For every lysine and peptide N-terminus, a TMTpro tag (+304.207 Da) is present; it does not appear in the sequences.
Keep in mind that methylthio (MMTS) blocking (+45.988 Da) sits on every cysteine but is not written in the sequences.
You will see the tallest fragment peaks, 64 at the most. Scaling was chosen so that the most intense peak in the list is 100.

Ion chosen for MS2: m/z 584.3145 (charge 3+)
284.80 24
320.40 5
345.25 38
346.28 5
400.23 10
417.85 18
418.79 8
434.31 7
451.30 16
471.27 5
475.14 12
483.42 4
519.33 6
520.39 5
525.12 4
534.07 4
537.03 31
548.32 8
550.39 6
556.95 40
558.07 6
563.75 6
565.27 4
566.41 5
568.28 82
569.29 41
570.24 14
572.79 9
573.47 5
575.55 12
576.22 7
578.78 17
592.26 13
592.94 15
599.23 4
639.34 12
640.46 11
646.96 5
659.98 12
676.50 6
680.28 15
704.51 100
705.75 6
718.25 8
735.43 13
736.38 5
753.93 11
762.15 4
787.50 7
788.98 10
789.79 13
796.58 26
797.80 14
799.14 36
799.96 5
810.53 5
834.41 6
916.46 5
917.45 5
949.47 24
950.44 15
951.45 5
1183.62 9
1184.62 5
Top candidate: TLSEVDYAPAGPAR
Conf.: confident
Modified residues: only the fixed ones
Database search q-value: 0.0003
From protein: Phosphatidylinositol 3,4,5-trisphosphate 5-phosphatase 2 (INPPL1, O15357)
Position in protein: 1129-1142
Species: Homo sapiens
Observed mass: 1749.922 Da
Residues whose order the peaks leave open: T1-L2, P12-A13
Matched peaks:
m/z 284.80: y6++
m/z 320.40: y7++
m/z 400.23: y4+
m/z 417.85: b5++
m/z 471.27: y5+
m/z 519.33: b2+
m/z 556.95: b7++
m/z 568.28: y6+
m/z 569.29: y6+ isotope
m/z 573.47: y11++
m/z 592.26: b8++
m/z 639.34: y7+
m/z 676.50: b10++
m/z 704.51: b11++
m/z 735.43: b4+
m/z 736.38: b4+ isotope
m/z 788.98: b13++
m/z 834.41: b5+
m/z 917.45: y9+
m/z 949.47: b6+
m/z 950.44: b6+ isotope
m/z 1183.62: b8+
m/z 1184.62: b8+ isotope

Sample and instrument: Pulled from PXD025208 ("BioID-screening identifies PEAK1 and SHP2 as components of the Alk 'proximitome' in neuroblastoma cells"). In terms of species, the sample is from Homo sapiens. Experimental condition: strain: neuroblastoma cell line expressing inducible ALK-BirA*; material: cells; extract: streptavidin pull-down of biotinylated proteins. The digesting enzyme was trypsin. The spectra come from Orbitrap Fusion Lumos, and fragmentation was by CID. The fragment scans are low resolution (about ±0.5 m/z).